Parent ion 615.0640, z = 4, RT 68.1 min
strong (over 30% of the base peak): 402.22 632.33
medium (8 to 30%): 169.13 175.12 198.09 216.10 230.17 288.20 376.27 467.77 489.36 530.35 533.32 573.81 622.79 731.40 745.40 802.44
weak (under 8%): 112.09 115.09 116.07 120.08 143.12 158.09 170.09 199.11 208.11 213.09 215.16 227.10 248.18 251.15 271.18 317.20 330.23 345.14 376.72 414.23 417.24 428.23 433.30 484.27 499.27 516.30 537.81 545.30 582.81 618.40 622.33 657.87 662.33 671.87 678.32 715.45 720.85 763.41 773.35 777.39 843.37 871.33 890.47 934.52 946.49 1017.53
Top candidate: [TMT6plex]-GDPPRLS[Phospho]PDPVAGSAVSQELR
Match confidence: 99%
Modified residues: a TMT 6/10/11-plex tag on the N-terminus and phosphorylation on S7
Formula: C99[13C]4H171N29[15N]O37P
Calculated monoisotopic mass: 2456.2264 Da
Error: +0.2 ppm
Intensity explained: 65%
Backbone bonds with an ion: 13 of 20
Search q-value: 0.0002
Observed mass: 2456.227 Da
Residues whose order the peaks leave open: G1-D2, P4-R5, L6-D9, P10-V11, G13-S14
Peak annotations:
175.12,y1
288.20,y2
417.24,y3
545.30,y4
632.33,y5
731.40,y6
802.44,y7
946.49,y9
1017.53,y10
402.22,b2
499.27,b3
376.72,b5(2+)
622.79,b9(2+)
720.85,b11(2+)
158.09,y1-17
271.18,y2-17
934.52,b7-98
467.77,b7-98(2+)
516.30,b8-98(2+)
573.81,b9-98(2+)
622.33,b10-98(2+)
671.87,b11-98(2+)
198.09,int(SQ-18)
213.09,int(DP)
216.10,int(SQ)
345.14,int(SQE)
112.09,R-17 immonium
230.17,whole tag

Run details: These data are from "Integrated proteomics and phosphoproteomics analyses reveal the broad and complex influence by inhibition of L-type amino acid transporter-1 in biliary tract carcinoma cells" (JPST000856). This one is from Homo sapiens. Conditions of this sample: strain: KKU-100; material: biliary tract cancer cells; extract: IMAC phosphopeptide enrichment. Digestion: trypsin. Mass spectrometer used: Q Exactive.